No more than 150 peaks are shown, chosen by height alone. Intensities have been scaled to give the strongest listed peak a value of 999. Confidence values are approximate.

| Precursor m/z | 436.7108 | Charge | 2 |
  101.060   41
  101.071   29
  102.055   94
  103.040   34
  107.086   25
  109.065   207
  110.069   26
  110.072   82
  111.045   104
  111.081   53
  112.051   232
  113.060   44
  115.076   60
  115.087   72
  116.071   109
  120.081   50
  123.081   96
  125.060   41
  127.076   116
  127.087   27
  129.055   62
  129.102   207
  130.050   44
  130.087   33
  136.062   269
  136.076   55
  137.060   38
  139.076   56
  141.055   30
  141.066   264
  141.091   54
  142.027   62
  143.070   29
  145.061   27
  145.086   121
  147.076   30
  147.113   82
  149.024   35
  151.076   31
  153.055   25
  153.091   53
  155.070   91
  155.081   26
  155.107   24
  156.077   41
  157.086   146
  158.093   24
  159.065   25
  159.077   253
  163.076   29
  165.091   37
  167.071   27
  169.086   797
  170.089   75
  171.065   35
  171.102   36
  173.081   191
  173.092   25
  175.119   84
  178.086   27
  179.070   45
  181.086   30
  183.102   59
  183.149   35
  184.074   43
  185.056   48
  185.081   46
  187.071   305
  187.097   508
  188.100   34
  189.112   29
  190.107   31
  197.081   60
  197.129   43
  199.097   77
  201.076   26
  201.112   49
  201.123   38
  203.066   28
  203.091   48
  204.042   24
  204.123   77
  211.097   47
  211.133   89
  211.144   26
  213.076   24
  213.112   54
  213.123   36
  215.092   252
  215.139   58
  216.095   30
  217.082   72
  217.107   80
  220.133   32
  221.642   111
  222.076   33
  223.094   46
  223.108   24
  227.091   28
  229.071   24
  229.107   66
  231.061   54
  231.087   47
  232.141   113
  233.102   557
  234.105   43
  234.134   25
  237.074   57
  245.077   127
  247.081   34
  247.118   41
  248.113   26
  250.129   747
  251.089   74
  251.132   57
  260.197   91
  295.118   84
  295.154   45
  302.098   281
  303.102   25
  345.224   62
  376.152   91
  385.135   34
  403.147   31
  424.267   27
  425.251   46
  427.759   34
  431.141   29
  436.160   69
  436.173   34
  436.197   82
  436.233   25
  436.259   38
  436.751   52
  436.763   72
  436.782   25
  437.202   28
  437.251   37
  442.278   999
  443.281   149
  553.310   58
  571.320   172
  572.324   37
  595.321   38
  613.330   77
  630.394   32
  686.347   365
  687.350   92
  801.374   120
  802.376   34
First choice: ADDEPLGR
Confidence: almost certain
Other possibilities: none
Modifications: none
Chemical formula: C35H57N11O15
Calculated mass: 871.4036 Da
Precursor mass error: +4.0 ppm
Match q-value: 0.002
Species: Mus musculus
Precursor neutral mass: 871.407 Da
Stretches of unproven order: none
Fragment ions: immonium E 102.055; y1-NH3 158.093; a2 159.077; y1 175.119; b2 187.071; y4(2+) 221.642; y2 232.141; b3 302.098; b3+i 303.102; y3 345.224; a4 403.147; y4-H2O 424.267; y4-NH3 425.251; b4 431.141; y4 442.278; y4+i 443.281; y5-H2O 553.310; y5 571.320; y5+i 572.324; y6 686.347; y6+i 687.350; y7 801.374; y7+i 802.376

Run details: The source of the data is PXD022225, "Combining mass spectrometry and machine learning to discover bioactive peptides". Sample organism: Mus musculus. Conditions of this sample: material: brain; strain: C57BL/KS; genotype: Lepr db/+; health: lean control; time: age 15 weeks. The peptides were analyzed without enzymatic digestion. Fragmentation | HCD.